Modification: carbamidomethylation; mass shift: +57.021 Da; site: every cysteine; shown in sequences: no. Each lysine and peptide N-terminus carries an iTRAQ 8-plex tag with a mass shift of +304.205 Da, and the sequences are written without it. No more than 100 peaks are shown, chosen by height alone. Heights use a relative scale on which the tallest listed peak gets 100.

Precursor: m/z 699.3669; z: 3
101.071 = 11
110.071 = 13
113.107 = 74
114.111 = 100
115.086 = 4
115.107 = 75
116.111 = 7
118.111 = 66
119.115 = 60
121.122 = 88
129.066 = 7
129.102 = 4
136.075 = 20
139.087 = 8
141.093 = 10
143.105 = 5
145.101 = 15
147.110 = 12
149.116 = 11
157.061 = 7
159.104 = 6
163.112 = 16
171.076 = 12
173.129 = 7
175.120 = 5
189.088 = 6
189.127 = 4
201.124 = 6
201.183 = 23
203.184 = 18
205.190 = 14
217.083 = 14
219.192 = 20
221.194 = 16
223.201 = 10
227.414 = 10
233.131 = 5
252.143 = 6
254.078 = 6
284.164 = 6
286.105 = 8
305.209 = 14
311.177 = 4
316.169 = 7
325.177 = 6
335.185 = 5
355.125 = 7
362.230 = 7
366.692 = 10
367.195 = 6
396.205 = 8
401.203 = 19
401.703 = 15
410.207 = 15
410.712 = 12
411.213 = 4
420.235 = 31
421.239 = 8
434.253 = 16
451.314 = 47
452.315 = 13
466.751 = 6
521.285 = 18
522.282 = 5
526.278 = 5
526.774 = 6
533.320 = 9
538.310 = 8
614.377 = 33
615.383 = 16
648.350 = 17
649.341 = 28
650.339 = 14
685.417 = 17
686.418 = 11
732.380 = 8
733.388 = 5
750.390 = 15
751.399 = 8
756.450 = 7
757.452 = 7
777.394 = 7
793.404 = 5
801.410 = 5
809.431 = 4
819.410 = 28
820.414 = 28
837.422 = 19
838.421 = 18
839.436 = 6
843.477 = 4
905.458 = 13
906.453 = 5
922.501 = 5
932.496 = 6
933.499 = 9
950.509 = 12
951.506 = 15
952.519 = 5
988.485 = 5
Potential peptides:
1. DTQTSITDSSAAYK (confidence 99%)
Modified residues: only the fixed ones; Monoisotopic mass: 2095.0895 Da; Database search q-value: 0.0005; Neutral mass: 2095.079 Da
Peak annotations: 101.071 is immonium Q, 113.107 is reporter ion, 114.111 is reporter ion, 115.107 is reporter ion, 116.111 is reporter ion, 118.111 is reporter ion, 119.115 is reporter ion, 121.122 is reporter ion, 136.075 is immonium Y, 305.209 is whole tag, 420.235 is b1, 421.239 is b1 isotope, 451.314 is y1, 452.315 is y1 isotope, 521.285 is b2, 614.377 is y2, 615.383 is y2 isotope, 649.341 is b3, 650.339 is b3 isotope, 685.417 is y3, 686.418 is y3 isotope, 732.380 is b4-H2O, 733.388 is b4-H2O isotope, 750.390 is b4, 751.399 is b4 isotope, 756.450 is y4, 809.431 is a5, 819.410 is b5-H2O, 820.414 is b5-H2O isotope, 837.422 is b5, 838.421 is b5 isotope, 843.477 is y5, 932.496 is b6-H2O, 950.509 is b6

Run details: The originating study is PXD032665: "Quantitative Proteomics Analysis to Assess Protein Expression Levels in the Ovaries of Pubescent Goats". Organism of origin: Capra hircus. Cleaved with trypsin. Acquired on Q Exactive HF.